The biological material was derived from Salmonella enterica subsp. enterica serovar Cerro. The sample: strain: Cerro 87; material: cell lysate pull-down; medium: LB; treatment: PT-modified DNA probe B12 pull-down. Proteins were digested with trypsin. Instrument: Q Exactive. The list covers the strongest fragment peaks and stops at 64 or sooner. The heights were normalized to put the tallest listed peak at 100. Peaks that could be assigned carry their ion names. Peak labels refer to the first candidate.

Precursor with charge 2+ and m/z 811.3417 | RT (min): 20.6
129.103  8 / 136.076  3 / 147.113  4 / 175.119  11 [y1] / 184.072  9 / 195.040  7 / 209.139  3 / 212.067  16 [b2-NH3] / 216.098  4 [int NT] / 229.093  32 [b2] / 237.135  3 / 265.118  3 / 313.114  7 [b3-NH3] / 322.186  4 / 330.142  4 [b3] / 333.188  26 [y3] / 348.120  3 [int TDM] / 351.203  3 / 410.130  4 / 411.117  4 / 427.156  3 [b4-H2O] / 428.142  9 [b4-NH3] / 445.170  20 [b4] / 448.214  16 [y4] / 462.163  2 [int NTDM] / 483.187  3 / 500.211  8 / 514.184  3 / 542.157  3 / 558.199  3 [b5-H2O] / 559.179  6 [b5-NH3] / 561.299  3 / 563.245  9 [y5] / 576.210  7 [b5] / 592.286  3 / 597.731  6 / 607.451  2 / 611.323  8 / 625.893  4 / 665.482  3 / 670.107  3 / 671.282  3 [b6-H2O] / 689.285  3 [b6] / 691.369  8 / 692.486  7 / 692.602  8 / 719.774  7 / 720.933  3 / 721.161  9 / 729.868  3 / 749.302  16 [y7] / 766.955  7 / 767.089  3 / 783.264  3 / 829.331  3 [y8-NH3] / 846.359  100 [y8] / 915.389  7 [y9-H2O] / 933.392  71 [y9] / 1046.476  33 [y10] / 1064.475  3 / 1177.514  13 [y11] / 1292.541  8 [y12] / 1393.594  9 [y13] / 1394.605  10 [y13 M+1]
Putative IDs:
* NNTDMLSPGEDDTGR (prob. 99%)
Theoretical neutral mass: 1620.6686 Da
Precursor mass error: +0.2 ppm
Matched intensity: 74%
Measured neutral mass: 1620.669 Da
Order not fixed by the main ion series: G9-E10, T13-G14